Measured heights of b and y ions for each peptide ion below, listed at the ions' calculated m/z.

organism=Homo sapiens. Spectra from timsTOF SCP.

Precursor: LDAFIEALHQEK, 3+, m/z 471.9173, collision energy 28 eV
541.273 | 76 y4
650.830 | 100 y11^2
654.357 | 80 y5
725.394 | 26 y6
854.437 | 70 y7

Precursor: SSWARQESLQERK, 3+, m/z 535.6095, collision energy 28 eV
303.214 | 68 y2
523.257 | 100 b9^2
560.315 | 72 y4
622.839 | 44 y10^2
673.399 | 18 y5
715.879 | 70 y11^2
716.347 | 66 b6
759.395 | 64 y12^2
760.431 | 52 y6
932.422 | 38 b8

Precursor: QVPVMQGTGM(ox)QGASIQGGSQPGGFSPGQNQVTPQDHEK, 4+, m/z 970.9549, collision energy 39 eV
413.214 | 100 y3
424.255 | 91 b4
555.296 | 84 b5
683.354 | 75 b6
854.400 | 66 y7
961.953 | 95 y18^2

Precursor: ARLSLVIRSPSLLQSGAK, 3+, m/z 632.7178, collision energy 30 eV
228.146 | 71 b2
362.203 | 64 y4
455.303 | 81 b8^2
490.262 | 65 y5
603.346 | 57 y6
640.414 | 42 b6
647.404 | 93 b12^2
703.946 | 100 b13^2
734.946 | 73 y14^2
767.975 | 67 b14^2
811.491 | 45 b15^2
835.004 | 53 y16^2
840.002 | 43 b16^2
875.520 | 82 b17^2

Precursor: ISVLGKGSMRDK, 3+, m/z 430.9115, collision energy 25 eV
300.192 | 21 b3
413.276 | 34 b4
439.729 | 44 y8^2
496.271 | 35 y9^2
545.805 | 43 y10^2
572.811 | 25 b11^2
589.322 | 100 y11^2
636.313 | 22 y5
693.335 | 14 y6
821.430 | 18 y7
878.451 | 13 y8
1144.614 | 16 b11